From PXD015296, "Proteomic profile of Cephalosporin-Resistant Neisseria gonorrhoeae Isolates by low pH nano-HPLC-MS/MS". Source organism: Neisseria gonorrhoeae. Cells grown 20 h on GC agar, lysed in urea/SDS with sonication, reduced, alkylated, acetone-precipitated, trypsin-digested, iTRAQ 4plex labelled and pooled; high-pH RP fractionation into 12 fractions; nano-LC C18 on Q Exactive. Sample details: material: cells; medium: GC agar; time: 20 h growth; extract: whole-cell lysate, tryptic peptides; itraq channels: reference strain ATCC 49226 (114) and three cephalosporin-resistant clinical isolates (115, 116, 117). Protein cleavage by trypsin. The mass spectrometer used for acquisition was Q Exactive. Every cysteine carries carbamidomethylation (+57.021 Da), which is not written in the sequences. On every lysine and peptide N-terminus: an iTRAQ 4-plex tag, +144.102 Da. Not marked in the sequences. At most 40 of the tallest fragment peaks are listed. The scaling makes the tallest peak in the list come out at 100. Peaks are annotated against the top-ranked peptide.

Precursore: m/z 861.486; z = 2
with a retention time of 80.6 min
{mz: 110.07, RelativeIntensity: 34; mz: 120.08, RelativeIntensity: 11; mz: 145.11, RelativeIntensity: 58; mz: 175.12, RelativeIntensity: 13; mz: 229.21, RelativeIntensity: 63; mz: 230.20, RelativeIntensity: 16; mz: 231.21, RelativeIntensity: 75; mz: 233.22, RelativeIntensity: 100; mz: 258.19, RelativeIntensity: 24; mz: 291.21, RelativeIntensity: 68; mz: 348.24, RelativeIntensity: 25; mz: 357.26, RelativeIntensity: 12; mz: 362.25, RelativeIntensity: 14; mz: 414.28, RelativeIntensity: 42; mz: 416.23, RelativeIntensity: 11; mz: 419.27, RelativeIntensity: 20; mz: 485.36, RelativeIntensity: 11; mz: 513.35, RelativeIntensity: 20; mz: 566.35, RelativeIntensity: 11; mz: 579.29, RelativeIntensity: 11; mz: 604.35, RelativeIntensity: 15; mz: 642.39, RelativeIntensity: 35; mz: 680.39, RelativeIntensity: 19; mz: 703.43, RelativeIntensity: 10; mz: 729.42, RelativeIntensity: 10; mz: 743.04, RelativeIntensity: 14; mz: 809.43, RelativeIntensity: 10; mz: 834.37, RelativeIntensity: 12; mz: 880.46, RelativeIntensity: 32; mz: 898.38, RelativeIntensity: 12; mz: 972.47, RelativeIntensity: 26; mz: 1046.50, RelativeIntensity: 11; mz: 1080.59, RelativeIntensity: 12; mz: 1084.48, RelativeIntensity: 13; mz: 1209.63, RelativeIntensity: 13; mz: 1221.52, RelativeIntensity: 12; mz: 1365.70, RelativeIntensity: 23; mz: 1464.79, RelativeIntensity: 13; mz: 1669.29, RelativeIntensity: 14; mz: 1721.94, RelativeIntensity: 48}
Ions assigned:
immonium F: 120.08
tag ion: 145.11
a1: 230.20
b1: 258.19
y1: 291.21
y2: 348.24
b2: 357.26
b3: 414.28
y3: 419.27
a4: 485.36
b4: 513.35
y4: 566.35
b5: 642.39
y5: 680.39
b6: 729.42
y6: 809.43
y7: 880.46
y9: 1080.59
y10: 1209.63
y12: 1365.70
y13: 1464.79
Rank 1: IVGVESIAENFAGK, confident, 99%
Mods: only the fixed ones | Formula: C72[13C]6H128N18[15N]2O23 | Calculated mass: 1720.9603 Da | Explained intensity: 49% | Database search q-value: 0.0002 | Protein match: NADH oxidase (NGO_1184, Q5F7J3) | Residues: 358-371 | Precursor neutral mass: 1720.957 Da